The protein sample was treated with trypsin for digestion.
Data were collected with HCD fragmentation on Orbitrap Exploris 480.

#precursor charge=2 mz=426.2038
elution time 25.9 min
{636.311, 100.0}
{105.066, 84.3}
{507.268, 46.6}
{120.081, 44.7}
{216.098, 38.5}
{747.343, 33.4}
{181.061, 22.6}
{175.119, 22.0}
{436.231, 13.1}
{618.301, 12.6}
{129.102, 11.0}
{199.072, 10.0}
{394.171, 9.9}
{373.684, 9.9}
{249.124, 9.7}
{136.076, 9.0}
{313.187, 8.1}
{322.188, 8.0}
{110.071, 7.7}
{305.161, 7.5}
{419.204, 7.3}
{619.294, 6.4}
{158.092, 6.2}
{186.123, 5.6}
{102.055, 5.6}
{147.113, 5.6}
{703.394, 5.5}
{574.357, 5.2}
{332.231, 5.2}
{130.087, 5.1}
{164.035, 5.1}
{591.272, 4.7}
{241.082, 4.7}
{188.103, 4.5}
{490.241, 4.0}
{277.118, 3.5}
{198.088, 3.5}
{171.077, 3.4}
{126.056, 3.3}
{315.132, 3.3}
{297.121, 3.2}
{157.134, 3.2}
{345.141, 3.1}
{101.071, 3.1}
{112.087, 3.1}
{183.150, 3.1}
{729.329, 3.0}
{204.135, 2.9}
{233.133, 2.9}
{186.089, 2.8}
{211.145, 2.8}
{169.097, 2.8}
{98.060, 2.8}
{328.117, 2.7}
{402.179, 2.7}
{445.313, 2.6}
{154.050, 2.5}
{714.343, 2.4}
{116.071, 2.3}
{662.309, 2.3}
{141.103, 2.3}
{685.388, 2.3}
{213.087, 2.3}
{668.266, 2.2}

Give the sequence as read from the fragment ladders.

Since the precursor at m/z 426.2038 has charge 2+, its neutral mass is 850.393 Da.

y series, read from the C-terminus, beginning at water plus a proton (19.018):
y1 175.119: +156.101 = R
y2 322.188: +147.069 = F
y3 436.231: +114.043 = N
y4 507.268: +71.037 = A
y5 636.311: +129.043 = E
Spacing between the final y ion and MH+: 215.09 = a mass that would fit N + T, or Q + S

b series from the N-terminal end, starting value H+ (1.007):
b2 216.098: +215.091 = a mass that would fit N + T, or Q + S
b3 345.141: +129.043 = E

Sequence with mass gaps: (215.091 Da)EANFR.

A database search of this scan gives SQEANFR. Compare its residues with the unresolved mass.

The gap of 215.091 is SQ, calculated 215.091.
Whole peptide: calculated 850.393 Da, measured 850.393.

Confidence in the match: confident, 99%
Ions assigned: 175.119 = y1; 322.188 = y2; 436.231 = y3; 507.268 = y4; 636.311 = y5; 216.098 = b2; 345.141 = b3; 158.092 = y1-NH3; 305.161 = y2-NH3; 419.204 = y3-NH3; 490.241 = y4-NH3; 618.301 = y5-H2O; 747.343 = y6-NH3; 373.684 = y6-H2O++; 198.088 = b2-H2O; 199.072 = b2-NH3; 328.117 = b3-NH3; 188.103 = a2; 186.089 = int. AN; 297.121 = int. EAN-H2O; 315.132 = int. EAN; 101.071 = immonium Q; 102.055 = immonium E; 112.087 = immonium R-NH3; 120.081 = immonium F